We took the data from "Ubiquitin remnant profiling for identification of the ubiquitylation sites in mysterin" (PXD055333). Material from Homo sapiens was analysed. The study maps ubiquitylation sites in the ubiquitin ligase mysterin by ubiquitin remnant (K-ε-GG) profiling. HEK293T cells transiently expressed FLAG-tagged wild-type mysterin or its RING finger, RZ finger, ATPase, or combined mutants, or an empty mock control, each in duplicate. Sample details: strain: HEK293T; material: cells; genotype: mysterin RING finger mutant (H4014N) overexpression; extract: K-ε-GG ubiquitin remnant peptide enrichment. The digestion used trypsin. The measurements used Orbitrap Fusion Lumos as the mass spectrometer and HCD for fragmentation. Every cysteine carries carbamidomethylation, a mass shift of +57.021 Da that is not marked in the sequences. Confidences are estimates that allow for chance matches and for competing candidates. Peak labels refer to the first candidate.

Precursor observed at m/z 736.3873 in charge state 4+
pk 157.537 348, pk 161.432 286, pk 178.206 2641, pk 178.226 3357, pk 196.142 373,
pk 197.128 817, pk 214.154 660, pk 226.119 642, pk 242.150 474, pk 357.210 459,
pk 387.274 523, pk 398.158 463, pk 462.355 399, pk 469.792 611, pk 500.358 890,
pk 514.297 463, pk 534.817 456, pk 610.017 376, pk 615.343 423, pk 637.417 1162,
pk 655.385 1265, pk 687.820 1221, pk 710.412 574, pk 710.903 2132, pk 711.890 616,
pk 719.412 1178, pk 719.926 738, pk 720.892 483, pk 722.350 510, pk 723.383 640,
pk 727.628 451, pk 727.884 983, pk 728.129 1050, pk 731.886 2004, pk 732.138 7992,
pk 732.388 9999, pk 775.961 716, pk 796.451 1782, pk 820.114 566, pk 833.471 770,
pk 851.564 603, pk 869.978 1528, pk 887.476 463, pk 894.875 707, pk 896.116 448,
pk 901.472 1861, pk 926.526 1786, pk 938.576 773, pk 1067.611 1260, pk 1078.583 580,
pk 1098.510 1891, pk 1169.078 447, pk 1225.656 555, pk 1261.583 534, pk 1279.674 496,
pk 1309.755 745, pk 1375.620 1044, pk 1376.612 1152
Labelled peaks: 214.154 a2 | 242.150 b2 | 387.274 y3 | 469.792 y8 2+ | 500.358 y4 | 610.017 y14 3+ | 637.417 y5 | 655.385 y10 2+ | 687.820 b12-H2O 2+ | 710.412 y11-H2O 2+ | 710.903 y11-NH3 2+ | 719.412 y11 2+ | 731.886 precursor-H2O 4+ | 732.138 precursor-NH3 4+ | 732.388 precursor-NH3 4+ 13C | 775.961 y12 2+ | 938.576 y8 | 1067.611 y9 | 1098.510 b10-NH3 | 1261.583 b11-NH3 | 1309.755 y10 | 1375.620 b12-NH3 | 1376.612 b12-NH3 13C
Likeliest peptide: QLEDGRTLSDYNIQK[GG]ESTLHLVLR (90%)
Modifications: a diglycine remnant of ubiquitin on K15
Precursor error: -1.9 ppm
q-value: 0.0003
Order taken from the database: Q1-L2, E3-D10, Y11-N12, S17-L19, V22-R24